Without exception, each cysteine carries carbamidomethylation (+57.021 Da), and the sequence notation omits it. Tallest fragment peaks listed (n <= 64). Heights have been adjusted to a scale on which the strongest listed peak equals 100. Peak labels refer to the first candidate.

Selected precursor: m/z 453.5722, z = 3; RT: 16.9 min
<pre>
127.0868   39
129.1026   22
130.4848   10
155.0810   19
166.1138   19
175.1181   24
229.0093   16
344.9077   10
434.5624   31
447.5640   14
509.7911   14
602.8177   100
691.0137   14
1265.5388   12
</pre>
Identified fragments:
- 127.09: a2
- 155.08: b2
- 166.11: y2(2+)
- 175.12: y1
- 434.56: y11(3+)
- 447.56: precursor-H2O(3+)
- 509.79: y8(2+)
- 602.82: y10(2+)
Putative peptide: GPGETKLETDRR (prob. 90%)
Chemical formula: C55H95N19O21
Monoisotopic mass: 1357.6950 Da
Precursor error: -0.2 ppm
Intensity explained: 76%
Cleavages seen: 5 of 11
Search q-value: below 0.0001
Protein: GTPase HflX (hflX, A0ABN3Z9Y5)
Species: Bacillus atrophaeus
Order not shown by the fragments: G3-E4, T5-D10

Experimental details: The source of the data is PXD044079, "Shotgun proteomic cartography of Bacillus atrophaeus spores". The sample was obtained from Bacillus atrophaeus ATCC 9372. Sample details: strain: ATCC 9372; material: spores; extract: SDS-PAGE single band, trypsin digest. The digestion used trypsin. Acquisition was done on Q Exactive HF.